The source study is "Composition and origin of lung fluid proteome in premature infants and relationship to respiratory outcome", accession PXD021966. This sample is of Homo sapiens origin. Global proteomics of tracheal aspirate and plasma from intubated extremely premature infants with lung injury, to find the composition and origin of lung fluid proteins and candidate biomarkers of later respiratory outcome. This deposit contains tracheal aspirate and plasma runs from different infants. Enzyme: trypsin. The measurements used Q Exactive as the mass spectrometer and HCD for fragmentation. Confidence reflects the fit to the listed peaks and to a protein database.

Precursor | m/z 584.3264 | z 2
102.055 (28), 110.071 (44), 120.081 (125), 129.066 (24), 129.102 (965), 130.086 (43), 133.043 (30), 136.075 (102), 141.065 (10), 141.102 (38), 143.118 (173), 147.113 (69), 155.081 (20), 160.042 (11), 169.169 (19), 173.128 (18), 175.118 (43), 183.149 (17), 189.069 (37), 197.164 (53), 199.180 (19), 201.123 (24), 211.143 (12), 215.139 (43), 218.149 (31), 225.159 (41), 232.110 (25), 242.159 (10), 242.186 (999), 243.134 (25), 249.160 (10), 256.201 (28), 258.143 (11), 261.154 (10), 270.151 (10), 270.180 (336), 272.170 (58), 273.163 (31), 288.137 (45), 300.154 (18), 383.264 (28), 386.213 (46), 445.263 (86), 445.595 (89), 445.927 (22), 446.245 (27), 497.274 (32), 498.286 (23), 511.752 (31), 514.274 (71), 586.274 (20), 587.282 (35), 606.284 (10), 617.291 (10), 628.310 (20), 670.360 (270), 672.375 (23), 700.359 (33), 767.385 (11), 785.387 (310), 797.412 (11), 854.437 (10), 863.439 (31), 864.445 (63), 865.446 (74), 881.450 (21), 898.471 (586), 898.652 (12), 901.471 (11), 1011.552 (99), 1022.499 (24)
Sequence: [Carbamidomethyl]-VLLDGVQNPR
Reliability: good, 85%
Mods: carbamidomethylation on the N-terminus
Intensity explained: 67%
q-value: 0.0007
From protein: Complement C3 (C3, P01024)
Organism: Homo sapiens
Ions assigned: 242.186: a2, 129.102: a1, 898.471: y8, 270.180: b2, 785.387: y7, 670.360: y6, 1011.552: y9, 514.274: y4, 272.170: y2, 386.213: y3, 175.118: y1, 497.274: y9-H2O(2+), 383.264: b3, 498.286: b4, 881.450: y8-NH3